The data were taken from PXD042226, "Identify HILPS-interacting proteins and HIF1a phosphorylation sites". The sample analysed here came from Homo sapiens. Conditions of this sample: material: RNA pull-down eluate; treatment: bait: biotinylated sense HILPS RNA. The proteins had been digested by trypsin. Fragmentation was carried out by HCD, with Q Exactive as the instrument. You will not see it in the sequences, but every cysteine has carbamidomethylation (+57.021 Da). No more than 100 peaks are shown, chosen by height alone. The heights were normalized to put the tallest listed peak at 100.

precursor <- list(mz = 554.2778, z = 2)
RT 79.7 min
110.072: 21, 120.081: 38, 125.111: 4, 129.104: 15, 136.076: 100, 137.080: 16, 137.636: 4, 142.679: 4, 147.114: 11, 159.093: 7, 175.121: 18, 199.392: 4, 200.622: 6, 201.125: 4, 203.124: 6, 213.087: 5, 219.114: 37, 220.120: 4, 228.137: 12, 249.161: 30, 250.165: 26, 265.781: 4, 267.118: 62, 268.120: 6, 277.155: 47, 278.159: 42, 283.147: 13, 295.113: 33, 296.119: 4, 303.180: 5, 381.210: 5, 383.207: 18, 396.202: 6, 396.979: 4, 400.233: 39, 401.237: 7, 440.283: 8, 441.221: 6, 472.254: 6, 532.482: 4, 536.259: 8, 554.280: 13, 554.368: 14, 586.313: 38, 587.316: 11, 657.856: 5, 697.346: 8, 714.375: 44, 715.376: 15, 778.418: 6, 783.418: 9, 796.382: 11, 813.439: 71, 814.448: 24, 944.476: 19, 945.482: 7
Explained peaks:
mz,ion
175.121,y(1)
303.180,y(3)
400.233,y(4)
200.622,y(4)^2
586.313,y(5)
714.375,y(6)
813.439,y(7)
944.476,y(8)
295.113,b(2)
383.207,y(4)-NH3
697.346,y(6)-NH3
267.118,a(2)
554.280,prec^2
228.137,internal VQ
136.076,immonium Y
159.093,immonium W
137.080,immonium Y isotope
268.120,a(2) isotope
296.119,b(2) isotope
401.237,y(4) isotope
587.316,y(5) isotope
715.376,y(6) isotope
814.448,y(7) isotope
945.482,y(8) isotope
Proposed peptides:
* YMVQWPGAR (prob. 99%)
Modified residues: none | Formula: C51H74N14O12S | Explained intensity: 59% | Source protein: Constitutive coactivator of PPAR-gamma-like protein 1 (FAM120A, Q9NZB2) | Position in protein: 721-729 | Observed mass: 1106.541 Da